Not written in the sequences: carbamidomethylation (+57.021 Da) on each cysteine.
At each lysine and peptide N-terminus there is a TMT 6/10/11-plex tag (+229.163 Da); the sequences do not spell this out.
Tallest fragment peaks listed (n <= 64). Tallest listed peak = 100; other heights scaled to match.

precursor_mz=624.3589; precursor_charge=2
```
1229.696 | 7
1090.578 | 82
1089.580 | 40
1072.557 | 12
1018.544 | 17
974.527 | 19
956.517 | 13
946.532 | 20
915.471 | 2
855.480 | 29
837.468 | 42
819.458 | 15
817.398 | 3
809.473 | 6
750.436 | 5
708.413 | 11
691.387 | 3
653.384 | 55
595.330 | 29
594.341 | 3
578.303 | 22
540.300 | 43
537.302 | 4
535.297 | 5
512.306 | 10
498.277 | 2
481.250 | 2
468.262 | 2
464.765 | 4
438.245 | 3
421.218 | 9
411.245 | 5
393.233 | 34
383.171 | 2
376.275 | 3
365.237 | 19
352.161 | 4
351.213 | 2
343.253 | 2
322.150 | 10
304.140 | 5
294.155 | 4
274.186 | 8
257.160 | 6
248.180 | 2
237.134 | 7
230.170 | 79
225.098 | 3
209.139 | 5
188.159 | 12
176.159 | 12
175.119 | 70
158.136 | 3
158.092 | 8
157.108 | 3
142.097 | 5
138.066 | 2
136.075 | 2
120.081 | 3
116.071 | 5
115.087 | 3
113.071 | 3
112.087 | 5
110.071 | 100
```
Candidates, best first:
* YFLPSHVR, probability 0.99
Mods: only the fixed ones
Molecular formula: C57[13C]4H91N14[15N]O13
Theoretical neutral mass: 1246.7025 Da
Mass error: +0.6 ppm
Cleavages seen: 7 of 7
Observed mass: 1246.703 Da
Ion assignments: 110.071 (immonium H) | 230.170 (cleaved tag) | 175.119 (y1) | 653.384 (b3) | 540.300 (b2) | 837.468 (b5) | 393.233 (b1) | 595.330 (y5) | 855.480 (y7) | 578.303 (y5-NH3) | 946.532 (a6) | 365.237 (a1) | 974.527 (b6) | 819.458 (b5-H2O) | 956.517 (b6-H2O) | 708.413 (y6) | 322.150 (int PSH) | 512.306 (a2) | 421.218 (int PSHV) | 158.092 (y1-NH3) | 274.186 (y2) | 237.134 (int HV) | 257.160 (y2-NH3) | 809.473 (a5) | 411.245 (y3) | 209.139 (int HV-CO) | 112.087 (immonium R-NH3) | 304.140 (int PSH-H2O) | 750.436 (b4) | 537.302 (b7²⁺) | 120.081 (immonium F) | 157.108 (y1-H2O) | 691.387 (y6-NH3) | 225.098 (int SH) | 481.250 (y4-NH3) | 136.075 (immonium Y) | 498.277 (y4)

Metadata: Source organism: Nematostella vectensis. Sample details: material: decellularized mesoglea (extracellular matrix). The proteins had been digested by trypsin. What were the spectra measured on? Q Exactive.